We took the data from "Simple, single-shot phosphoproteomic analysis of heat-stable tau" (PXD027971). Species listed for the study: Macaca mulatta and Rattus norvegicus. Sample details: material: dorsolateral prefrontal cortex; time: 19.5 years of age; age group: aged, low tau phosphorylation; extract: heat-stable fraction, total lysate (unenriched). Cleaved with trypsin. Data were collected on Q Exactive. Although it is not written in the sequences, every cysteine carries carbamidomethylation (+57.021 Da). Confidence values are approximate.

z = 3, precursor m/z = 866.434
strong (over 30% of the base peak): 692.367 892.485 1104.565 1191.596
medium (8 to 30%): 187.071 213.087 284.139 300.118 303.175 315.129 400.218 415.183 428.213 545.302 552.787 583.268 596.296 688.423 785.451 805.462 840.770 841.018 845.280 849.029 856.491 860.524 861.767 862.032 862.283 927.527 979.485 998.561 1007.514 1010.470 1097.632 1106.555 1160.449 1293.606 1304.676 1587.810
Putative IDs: {"GAGEIPAPSETPWLSPDSLFLEQR": "99%"}
Formula: C117H177N29O38
Theoretical neutral mass: 2596.2809 Da
Bond coverage: 13 of 23
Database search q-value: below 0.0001
Annotation: 303.18 y2, 545.30 y4, 692.37 y5, 805.46 y6, 892.49 y7, 1007.51 y8, 1104.57 y9, 552.79 y9(2+), 1191.60 y10, 1304.68 y11, 1587.81 y13, 315.13 b4, 428.21 b5, 596.30 b7, 1010.47 b11, 1293.61 b13, 400.22 a5, 187.07 int GE, 213.09 int PD, 284.14 int PW, 300.12 int SPD, 415.18 int PSET, 583.27 int PAPSET